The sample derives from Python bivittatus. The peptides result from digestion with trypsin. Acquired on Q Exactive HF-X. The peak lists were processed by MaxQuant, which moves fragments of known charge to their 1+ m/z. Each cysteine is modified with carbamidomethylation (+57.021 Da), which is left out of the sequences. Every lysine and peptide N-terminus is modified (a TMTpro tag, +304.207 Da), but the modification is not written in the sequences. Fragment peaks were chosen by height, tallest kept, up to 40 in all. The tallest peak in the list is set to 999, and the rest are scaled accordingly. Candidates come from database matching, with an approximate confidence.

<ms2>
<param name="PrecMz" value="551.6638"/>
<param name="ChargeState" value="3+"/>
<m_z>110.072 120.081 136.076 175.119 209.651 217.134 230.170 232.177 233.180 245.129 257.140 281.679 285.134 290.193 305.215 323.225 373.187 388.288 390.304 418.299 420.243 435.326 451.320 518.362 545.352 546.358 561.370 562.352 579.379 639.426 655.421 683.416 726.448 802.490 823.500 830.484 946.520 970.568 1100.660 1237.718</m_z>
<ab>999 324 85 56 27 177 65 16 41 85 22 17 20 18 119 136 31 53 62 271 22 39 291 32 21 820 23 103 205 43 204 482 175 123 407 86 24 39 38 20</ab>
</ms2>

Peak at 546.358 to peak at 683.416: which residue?
They sit 137.058 apart, and that matches histidine (H) (residue mass 137.059).

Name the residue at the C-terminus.
K, lysine.

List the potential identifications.
IQHFPFQK
Certainty: firm

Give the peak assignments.
110.072,immonium H
120.081,immonium F
217.134,internal FP-CO
245.129,internal FP
257.140,internal HF-CO
281.679,y2-NH3²⁺
285.134,internal HF
290.193,y2²⁺
305.215,whole tag
373.187,internal PFQ
390.304,a1
418.299,b1
451.320,y1
518.362,a2
546.358,b2
561.370,y2-H2O
562.352,y2-NH3
579.379,y2
655.421,a3
683.416,b3
726.448,y3
802.490,a4
823.500,y4
830.484,b4
970.568,y5

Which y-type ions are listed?
y1, y2, y3, y4 and y5.

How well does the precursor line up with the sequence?
Calculation gives m/z 551.6638, hence an error of 0.0 ppm.

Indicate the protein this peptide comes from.
E3 ubiquitin-protein ligase HUWE1 (HUWE1, A0A9F5J1J0), residues 896 to 903.